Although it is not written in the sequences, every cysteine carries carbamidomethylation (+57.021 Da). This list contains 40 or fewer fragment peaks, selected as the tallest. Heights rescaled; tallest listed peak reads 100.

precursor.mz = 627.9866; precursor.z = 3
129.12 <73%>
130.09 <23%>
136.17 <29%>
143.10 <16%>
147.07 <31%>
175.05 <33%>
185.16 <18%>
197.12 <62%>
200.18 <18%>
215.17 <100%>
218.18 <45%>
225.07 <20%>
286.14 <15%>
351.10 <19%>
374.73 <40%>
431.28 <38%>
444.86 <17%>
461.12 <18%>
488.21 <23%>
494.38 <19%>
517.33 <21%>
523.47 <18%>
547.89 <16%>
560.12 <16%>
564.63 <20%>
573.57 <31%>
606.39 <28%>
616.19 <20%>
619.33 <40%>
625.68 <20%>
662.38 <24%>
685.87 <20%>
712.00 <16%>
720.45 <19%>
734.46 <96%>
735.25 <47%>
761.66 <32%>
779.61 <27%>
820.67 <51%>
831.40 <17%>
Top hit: EIGDPNGRDHALIFEAK [90%]
Modified residues: none
Formula: C82H128N24O27
Precursor mass error: -0.1 ppm
Explained intensity: 40%
Backbone bonds with an ion: 6 of 16
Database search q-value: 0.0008
Source protein: NADH:flavin oxidoreductase/nadh oxidase (MSMEI_6426, I7GB82)
Taxon: Mycolicibacterium smegmatis
Residues whose order the peaks leave open: E1-I2, G3-D4, P5-A11, F14-E15
Peak annotations: a2 = 215.17 | y13++ = 734.46 | y1-H2O = 129.12 | y15++ = 820.67 | y2 = 218.18 | y1 = 147.07 | b2-H2O = 225.07 | y12++ or b13-H2O++ = 685.87 | y6 = 720.45 | y4 = 494.38 | y2-H2O = 200.18

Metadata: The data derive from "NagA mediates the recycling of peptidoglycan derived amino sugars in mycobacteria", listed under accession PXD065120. The specimen is from Mycolicibacterium smegmatis. Conditions of this sample: material: whole cells; medium: Middlebrook 7H9; time: mid-exponential phase (OD600 0.8); genotype: nagA deletion mutant. The protease used was trypsin. These spectra were measured on Orbitrap Fusion. MS2 resolution: low (0.5 m/z tolerance).